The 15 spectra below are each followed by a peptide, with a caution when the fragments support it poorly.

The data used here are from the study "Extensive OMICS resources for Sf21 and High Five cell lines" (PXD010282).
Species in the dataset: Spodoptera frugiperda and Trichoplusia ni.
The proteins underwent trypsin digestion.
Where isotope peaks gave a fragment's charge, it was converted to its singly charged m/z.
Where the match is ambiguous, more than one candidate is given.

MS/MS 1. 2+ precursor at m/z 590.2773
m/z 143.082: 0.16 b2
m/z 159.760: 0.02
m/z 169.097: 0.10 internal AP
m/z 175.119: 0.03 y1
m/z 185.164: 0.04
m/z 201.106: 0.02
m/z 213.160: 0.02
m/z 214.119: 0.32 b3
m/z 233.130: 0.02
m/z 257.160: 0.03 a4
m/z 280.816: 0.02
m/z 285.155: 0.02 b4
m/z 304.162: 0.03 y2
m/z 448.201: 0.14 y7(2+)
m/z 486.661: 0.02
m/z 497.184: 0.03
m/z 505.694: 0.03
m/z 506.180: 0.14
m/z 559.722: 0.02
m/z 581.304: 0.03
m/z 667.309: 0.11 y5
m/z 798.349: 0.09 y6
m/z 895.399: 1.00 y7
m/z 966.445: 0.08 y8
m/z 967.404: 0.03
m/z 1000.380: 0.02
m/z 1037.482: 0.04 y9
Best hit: AAAAPMYAEER (0.99)

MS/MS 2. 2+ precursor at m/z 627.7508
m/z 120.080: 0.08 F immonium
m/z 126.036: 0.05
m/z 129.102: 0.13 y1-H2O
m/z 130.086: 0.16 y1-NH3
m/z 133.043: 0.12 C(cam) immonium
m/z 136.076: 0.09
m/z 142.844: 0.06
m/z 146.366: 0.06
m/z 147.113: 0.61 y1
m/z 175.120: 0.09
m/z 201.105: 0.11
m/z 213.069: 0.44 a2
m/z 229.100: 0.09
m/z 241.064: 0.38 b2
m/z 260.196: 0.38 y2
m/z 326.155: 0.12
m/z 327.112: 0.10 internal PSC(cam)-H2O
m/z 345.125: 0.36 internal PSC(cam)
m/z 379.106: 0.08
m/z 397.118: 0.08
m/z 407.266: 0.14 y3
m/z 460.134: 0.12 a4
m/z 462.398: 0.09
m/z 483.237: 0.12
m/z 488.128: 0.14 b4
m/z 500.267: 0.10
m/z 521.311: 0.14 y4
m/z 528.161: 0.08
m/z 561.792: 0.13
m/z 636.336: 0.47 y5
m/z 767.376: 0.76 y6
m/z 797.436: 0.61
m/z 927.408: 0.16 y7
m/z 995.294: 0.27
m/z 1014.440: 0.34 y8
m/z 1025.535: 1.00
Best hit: C(pyrocam)PSC(cam)MDNFLK (0.75)

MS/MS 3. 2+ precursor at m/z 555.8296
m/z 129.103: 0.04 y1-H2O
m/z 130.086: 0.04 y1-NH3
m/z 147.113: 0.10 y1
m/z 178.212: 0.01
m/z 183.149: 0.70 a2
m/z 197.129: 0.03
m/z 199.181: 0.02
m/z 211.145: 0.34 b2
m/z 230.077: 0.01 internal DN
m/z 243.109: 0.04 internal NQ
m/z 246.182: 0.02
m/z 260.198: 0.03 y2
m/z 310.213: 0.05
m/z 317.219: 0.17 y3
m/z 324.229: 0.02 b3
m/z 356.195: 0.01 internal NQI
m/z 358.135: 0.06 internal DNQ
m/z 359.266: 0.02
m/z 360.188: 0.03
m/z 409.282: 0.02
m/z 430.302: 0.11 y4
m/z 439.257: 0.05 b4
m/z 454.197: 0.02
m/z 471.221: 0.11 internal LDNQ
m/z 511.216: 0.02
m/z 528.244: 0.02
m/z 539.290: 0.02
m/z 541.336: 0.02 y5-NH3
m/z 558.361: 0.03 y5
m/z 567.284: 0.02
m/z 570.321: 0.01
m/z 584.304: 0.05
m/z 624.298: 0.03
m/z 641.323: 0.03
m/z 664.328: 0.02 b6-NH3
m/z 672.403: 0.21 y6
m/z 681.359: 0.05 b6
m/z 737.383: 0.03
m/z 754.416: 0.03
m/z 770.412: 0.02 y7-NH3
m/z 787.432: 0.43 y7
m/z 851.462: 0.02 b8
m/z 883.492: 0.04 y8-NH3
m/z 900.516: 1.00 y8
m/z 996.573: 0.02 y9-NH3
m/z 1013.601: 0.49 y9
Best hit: PLLDNQIGLK (0.99)

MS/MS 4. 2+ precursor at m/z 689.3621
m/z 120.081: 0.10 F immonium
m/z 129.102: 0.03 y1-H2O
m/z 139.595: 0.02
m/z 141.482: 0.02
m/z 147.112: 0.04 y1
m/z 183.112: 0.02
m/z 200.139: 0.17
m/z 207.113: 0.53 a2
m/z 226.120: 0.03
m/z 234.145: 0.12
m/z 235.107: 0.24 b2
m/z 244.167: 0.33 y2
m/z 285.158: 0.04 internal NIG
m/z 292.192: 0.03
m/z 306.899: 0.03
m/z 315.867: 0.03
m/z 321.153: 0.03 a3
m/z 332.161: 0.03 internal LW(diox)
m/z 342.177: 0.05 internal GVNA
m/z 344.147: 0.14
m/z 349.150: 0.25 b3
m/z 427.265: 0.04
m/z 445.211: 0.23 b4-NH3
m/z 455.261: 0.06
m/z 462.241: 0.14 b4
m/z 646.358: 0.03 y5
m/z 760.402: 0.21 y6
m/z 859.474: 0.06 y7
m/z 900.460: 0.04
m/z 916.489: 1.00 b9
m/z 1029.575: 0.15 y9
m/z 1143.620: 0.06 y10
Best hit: SFNIGVNALW(diox)PK (0.90)

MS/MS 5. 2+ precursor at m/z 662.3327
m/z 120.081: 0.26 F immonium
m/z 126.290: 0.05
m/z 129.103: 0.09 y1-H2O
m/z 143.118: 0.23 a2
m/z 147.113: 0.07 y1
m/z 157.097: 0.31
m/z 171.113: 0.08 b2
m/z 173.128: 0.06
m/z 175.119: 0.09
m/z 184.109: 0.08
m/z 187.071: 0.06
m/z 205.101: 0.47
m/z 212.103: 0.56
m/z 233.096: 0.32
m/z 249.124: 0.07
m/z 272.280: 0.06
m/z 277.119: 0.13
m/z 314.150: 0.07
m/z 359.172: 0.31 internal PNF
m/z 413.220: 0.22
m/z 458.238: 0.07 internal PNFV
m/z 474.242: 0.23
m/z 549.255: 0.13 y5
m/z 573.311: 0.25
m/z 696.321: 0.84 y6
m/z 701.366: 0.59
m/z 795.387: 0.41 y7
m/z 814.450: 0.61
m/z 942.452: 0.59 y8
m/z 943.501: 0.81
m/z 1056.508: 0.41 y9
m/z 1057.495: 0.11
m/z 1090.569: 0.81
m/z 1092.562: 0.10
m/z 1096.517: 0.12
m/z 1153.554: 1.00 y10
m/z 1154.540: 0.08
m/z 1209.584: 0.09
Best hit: VAPNFVFGETN(deam)K (0.95)

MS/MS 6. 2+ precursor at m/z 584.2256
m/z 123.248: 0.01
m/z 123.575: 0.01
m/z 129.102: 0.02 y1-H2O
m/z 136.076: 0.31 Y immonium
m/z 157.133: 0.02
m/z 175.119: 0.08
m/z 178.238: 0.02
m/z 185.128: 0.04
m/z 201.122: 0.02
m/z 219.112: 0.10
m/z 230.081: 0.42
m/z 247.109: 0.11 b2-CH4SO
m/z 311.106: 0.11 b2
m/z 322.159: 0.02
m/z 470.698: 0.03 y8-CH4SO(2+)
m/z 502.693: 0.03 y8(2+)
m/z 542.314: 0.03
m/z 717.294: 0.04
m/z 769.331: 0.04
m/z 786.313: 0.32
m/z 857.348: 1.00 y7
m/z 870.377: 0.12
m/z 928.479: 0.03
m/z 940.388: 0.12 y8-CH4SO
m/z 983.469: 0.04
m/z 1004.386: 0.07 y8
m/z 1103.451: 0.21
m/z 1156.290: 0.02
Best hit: YM(ox)GYNC(cam)DTK (0.30)

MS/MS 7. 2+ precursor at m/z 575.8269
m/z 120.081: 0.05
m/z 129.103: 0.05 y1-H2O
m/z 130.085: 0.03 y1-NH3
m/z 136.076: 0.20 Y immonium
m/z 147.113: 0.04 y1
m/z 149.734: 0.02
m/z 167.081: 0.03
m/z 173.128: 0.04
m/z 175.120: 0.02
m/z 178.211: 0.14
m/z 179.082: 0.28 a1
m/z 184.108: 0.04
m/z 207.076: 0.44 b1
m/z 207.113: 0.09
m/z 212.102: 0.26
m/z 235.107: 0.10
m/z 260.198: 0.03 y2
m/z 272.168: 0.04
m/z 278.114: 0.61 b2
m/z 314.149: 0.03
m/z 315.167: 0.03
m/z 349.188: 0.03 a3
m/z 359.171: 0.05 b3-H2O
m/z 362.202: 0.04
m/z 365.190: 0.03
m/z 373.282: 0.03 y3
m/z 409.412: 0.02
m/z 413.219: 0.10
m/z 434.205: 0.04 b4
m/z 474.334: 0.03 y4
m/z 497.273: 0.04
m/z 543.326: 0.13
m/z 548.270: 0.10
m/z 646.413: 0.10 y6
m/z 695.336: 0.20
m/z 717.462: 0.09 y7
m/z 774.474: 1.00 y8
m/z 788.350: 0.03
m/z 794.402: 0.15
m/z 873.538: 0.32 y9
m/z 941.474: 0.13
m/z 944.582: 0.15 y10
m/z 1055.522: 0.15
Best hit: (carb)-YAVGAATTILK (0.85)

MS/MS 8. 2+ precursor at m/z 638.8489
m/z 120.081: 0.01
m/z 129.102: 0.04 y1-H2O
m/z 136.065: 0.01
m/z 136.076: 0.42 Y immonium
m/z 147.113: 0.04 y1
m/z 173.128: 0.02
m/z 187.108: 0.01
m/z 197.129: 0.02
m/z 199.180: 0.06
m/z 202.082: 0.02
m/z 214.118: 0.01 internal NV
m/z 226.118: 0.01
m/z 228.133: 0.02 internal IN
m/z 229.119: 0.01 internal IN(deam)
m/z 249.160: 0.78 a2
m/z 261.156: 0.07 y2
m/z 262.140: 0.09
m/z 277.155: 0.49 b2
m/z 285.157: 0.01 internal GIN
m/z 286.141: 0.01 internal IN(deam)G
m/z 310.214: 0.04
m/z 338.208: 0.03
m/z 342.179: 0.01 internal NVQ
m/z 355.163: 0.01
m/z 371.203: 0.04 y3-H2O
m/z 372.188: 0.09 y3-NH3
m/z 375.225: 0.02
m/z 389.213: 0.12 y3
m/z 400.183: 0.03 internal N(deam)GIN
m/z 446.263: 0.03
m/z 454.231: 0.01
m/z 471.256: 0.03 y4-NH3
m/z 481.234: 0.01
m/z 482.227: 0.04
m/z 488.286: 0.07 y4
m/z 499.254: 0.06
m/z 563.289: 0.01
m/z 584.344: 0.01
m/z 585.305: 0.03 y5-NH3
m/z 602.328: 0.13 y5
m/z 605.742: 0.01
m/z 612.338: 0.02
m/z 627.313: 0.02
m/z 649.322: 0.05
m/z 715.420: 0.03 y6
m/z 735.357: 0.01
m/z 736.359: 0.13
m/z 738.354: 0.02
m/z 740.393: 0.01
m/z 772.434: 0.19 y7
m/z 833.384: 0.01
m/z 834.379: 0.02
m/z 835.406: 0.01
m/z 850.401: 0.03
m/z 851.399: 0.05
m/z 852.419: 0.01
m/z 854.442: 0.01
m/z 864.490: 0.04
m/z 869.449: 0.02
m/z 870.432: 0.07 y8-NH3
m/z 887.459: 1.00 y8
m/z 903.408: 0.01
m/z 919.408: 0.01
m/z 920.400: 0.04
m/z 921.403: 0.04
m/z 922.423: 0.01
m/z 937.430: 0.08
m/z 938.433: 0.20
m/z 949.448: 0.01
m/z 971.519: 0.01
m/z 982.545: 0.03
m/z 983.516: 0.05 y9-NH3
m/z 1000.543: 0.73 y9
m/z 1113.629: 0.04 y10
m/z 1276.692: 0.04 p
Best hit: YLIN(deam)GINVQNK (0.99)

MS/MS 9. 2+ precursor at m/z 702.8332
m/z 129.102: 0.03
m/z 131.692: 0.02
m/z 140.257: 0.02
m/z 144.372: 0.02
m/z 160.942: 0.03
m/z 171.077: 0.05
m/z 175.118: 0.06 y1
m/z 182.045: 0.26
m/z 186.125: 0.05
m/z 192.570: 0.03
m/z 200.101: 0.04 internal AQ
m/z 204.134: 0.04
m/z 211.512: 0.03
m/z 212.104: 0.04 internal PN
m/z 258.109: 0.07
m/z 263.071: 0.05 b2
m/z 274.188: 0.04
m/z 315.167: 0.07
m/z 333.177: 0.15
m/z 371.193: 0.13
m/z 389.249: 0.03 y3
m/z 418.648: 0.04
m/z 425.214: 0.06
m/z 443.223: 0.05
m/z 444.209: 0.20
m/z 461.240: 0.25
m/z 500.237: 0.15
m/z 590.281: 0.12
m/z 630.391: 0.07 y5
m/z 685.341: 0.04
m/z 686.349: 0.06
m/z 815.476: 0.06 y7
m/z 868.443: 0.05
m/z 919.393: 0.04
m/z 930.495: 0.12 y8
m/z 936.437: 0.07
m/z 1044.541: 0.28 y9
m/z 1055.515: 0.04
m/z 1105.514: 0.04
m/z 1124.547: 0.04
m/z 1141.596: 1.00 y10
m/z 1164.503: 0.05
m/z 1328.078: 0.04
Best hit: DM(ox)PNDNAQLLTR via the M+1 peak (0.99)

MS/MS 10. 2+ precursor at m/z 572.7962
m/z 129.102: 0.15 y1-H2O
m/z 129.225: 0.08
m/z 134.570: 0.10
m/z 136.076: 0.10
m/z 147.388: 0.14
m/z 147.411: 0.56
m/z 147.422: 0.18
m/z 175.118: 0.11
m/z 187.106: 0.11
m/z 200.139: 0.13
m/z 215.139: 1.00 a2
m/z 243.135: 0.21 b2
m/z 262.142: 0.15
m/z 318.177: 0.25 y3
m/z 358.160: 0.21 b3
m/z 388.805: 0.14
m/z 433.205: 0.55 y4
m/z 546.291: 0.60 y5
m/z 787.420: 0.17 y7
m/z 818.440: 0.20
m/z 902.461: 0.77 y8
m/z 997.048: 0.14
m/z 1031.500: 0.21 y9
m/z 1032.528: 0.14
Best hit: LEDLQLN(deam)GNK (0.98)

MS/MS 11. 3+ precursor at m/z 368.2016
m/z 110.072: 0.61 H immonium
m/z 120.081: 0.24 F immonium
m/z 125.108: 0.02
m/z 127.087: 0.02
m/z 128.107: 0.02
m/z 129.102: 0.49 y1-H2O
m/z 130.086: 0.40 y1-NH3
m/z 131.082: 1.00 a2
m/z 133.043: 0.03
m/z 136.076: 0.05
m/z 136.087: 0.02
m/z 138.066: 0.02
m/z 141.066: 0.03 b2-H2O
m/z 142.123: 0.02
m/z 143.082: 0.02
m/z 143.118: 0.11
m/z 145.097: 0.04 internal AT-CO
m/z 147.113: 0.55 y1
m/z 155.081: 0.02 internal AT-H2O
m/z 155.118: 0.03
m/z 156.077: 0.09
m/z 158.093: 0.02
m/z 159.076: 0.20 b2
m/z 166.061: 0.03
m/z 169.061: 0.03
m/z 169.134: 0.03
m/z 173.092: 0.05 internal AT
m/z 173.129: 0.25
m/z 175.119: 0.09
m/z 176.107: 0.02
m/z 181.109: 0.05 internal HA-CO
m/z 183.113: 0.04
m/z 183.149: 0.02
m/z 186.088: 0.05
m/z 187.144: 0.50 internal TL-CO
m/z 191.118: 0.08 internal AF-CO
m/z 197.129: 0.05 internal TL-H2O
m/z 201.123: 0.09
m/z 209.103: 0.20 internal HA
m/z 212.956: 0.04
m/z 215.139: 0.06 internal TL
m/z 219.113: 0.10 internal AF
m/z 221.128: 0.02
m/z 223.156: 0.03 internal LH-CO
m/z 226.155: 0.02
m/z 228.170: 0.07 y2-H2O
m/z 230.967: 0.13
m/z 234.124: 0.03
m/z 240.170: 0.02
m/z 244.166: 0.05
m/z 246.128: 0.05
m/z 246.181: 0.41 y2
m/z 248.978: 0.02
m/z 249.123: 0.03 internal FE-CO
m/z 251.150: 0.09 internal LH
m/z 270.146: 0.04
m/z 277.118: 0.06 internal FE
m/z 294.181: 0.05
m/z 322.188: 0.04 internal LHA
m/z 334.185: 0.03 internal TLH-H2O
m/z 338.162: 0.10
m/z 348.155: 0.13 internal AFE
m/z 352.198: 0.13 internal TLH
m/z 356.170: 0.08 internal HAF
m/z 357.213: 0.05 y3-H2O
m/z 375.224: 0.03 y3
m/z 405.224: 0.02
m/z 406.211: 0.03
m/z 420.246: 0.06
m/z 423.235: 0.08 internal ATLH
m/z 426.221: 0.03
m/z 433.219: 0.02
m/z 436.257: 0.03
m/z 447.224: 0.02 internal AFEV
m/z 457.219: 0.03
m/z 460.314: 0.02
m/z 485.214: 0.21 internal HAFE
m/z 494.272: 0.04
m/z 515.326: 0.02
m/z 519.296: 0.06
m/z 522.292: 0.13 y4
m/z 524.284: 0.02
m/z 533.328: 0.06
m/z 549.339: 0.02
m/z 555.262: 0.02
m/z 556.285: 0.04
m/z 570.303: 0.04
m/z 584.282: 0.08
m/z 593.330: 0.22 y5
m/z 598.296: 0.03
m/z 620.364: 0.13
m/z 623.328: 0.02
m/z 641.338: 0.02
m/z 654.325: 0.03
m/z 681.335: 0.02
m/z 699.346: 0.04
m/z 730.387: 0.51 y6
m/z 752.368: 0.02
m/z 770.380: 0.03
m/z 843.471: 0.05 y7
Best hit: SATLHAFEVK (0.99)

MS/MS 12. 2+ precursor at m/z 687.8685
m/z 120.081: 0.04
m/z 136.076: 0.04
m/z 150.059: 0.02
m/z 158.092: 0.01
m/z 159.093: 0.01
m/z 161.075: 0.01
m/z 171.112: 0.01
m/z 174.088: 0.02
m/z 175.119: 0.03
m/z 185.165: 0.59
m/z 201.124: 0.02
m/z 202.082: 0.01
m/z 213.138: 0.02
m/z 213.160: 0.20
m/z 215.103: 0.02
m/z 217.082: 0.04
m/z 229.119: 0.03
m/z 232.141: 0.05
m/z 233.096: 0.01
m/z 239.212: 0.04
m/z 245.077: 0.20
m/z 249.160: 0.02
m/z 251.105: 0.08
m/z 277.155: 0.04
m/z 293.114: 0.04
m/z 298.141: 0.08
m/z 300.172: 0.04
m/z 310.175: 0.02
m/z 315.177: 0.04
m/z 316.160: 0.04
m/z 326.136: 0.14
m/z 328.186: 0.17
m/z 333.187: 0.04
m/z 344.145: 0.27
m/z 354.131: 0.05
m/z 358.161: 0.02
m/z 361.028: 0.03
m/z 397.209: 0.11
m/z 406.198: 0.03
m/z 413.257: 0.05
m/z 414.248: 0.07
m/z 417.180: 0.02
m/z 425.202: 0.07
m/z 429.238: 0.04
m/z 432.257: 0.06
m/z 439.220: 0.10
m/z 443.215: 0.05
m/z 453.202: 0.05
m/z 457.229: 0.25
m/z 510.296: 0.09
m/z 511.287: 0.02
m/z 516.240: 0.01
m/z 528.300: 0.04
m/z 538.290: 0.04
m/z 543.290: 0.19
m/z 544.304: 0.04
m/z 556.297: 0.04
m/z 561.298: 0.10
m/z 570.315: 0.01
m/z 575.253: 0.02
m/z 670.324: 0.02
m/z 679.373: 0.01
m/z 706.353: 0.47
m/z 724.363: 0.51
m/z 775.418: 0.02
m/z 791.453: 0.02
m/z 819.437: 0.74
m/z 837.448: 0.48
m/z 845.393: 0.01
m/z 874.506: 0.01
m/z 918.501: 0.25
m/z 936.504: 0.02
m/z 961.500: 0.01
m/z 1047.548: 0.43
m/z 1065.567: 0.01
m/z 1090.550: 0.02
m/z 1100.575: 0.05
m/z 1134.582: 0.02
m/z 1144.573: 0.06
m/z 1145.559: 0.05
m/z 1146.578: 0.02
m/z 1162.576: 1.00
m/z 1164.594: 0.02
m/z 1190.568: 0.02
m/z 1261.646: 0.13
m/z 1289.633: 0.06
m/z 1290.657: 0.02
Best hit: unidentified

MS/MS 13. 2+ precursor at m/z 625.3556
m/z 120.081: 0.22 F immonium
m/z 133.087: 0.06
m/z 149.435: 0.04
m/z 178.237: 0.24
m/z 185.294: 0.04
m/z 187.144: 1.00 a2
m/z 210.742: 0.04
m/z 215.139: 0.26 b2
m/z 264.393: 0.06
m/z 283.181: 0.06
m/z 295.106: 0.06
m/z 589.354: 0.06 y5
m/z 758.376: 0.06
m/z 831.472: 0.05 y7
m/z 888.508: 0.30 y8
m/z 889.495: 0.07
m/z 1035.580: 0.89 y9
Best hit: TIFGQ(deam)LETVLK (0.85)

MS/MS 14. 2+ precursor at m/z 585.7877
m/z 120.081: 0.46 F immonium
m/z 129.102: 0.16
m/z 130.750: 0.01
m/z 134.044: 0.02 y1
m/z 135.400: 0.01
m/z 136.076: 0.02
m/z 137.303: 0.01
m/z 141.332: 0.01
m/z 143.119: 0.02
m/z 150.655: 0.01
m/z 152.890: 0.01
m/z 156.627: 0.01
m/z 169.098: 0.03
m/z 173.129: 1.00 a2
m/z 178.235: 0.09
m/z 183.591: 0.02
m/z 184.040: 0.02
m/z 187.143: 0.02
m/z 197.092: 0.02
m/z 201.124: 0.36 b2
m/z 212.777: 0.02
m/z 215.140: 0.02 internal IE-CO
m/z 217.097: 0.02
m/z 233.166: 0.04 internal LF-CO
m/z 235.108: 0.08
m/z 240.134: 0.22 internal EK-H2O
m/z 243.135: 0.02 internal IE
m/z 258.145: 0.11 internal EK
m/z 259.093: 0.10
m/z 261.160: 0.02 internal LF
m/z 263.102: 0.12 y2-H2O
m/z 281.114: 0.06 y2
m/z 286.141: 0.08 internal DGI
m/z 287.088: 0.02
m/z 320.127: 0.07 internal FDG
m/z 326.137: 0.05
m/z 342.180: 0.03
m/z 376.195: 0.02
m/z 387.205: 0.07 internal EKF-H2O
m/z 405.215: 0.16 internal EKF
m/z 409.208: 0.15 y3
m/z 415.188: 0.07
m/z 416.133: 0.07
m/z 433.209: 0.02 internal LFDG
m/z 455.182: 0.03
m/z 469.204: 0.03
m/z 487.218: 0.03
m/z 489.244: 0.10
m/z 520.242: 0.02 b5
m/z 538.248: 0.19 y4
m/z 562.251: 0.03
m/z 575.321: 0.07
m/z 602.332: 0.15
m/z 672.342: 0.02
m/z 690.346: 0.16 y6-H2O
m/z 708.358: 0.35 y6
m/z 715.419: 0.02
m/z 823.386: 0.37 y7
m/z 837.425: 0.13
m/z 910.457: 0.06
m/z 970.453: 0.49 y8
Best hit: SLFDGIEKFD (0.99)

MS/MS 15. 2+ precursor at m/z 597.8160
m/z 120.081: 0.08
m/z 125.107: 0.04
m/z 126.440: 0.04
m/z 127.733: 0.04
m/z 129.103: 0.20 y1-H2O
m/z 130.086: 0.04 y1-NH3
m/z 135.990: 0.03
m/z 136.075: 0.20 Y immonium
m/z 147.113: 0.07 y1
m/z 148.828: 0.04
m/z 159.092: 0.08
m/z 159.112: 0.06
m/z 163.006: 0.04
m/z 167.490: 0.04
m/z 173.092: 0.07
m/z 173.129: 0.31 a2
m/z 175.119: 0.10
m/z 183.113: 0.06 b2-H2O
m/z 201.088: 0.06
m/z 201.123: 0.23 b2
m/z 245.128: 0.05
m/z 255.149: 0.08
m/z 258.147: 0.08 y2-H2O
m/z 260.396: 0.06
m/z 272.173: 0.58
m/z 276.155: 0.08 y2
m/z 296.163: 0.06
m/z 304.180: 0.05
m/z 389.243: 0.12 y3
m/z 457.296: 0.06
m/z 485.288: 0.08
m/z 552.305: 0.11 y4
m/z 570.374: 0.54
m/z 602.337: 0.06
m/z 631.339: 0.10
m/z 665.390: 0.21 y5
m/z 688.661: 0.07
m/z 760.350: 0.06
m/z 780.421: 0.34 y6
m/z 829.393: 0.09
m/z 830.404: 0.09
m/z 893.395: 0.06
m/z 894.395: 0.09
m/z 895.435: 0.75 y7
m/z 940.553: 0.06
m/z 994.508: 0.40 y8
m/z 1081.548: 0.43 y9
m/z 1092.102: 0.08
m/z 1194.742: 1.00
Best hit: LSVDN(deam)LYIEK (0.99)